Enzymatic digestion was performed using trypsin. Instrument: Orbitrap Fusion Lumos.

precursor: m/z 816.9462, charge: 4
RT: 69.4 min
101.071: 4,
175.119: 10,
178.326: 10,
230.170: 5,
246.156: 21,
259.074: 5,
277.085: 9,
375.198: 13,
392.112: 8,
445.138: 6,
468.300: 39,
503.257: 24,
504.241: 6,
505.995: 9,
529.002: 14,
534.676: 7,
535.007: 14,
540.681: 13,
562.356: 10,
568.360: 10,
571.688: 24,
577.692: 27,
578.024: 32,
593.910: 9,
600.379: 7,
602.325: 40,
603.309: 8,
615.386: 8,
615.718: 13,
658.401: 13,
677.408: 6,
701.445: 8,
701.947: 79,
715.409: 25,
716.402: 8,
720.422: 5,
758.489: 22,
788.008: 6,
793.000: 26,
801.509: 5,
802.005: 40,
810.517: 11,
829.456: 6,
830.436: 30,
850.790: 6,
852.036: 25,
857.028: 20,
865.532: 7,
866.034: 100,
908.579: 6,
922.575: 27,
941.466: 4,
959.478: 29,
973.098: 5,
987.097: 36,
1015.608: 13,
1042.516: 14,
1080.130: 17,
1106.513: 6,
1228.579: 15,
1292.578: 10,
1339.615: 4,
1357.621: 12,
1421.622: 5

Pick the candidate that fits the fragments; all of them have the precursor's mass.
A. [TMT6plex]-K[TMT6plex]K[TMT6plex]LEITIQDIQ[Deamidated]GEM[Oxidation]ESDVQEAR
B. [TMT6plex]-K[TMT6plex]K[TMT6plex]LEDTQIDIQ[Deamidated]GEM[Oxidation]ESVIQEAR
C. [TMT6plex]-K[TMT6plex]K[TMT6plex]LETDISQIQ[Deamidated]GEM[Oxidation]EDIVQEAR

The peptide is [TMT6plex]-K[TMT6plex]K[TMT6plex]LETDISQIQ[Deamidated]GEM[Oxidation]EDIVQEAR (C).

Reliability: high
Fragment matches: b9(2+) at 866.03; b6(2+) at 701.95; y5 at 602.33; b8(2+) at 802.01; b6(3+) at 468.30; b11(2+) at 987.10; b9(3+)+i at 578.02; y7 at 830.44; y8 at 959.48; b9(3+) at 577.69; b10(2+) at 922.58; b8-H2O(2+) at 793.00; y6 at 715.41; y4 at 503.26; b7(2+) at 758.49; y2 at 246.16; b9-H2O(2+) at 857.03; b13(2+) at 1080.13; y11-CH4SO at 1228.58; y9-CH4SO at 1042.52; b8(3+) at 535.01; b11(3+) at 658.40; b10(3+)+i at 615.72; y3 at 375.20; b12(2+) at 1015.61; y12-CH4SO at 1357.62; y11 at 1292.58; y1 at 175.12; EM[Oxidation] internal at 277.09; b7(3+) at 506.00; b4(2+) at 593.91; M[Oxidation]ED internal at 392.11; b10(3+) at 615.39; y9 at 1106.51; b16(3+) at 850.79; b12(3+) at 677.41; EM[Oxidation]-H2O internal at 259.07; y12 at 1421.62; b13(3+) at 720.42; cleaved tag at 230.17; y8-H2O at 941.47; immonium Q at 101.07